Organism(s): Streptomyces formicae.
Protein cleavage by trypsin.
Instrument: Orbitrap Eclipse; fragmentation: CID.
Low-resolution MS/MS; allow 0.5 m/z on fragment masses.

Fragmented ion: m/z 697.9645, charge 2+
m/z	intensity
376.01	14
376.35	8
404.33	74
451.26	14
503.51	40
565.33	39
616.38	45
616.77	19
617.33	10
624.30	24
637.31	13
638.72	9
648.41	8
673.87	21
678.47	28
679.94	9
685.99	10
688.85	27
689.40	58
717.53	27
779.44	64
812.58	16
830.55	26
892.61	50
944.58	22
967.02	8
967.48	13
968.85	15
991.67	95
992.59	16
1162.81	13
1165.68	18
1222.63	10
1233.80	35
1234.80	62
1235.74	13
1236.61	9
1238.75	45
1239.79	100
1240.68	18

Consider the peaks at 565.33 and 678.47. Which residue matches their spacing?
The gap amounts to 113.14; the matching residue is leucine or isoleucine (L/I) at residue mass 113.08.

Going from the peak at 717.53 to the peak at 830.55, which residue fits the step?
Gap 113.02: leucine or isoleucine (L/I), residue mass 113.08.

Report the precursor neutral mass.
Result 1393.914 Da; calc: (m/z − 1.00728) × 2.

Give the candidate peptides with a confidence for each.
(+304.21)-VVLTLNK(+304.21)
Confidence in the match: very strong, 99%

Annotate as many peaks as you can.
{"y1": 451.26, "y2": 565.33, "y3": 678.47, "y4": 779.44, "y5": 892.61, "y6": 991.67, "b1": 404.33, "b2": 503.51, "b3": 616.38, "b4": 717.53, "b5": 830.55, "b6": 944.58, "b5-H2O": 812.58, "a1": 376.35, "prec-H2O²⁺": 689.40, "y6 13C": 992.59}

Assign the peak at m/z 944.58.
The ion observed at m/z 944.58 is b6. It represents the first 6 residues (VVLTLN), charge 1+.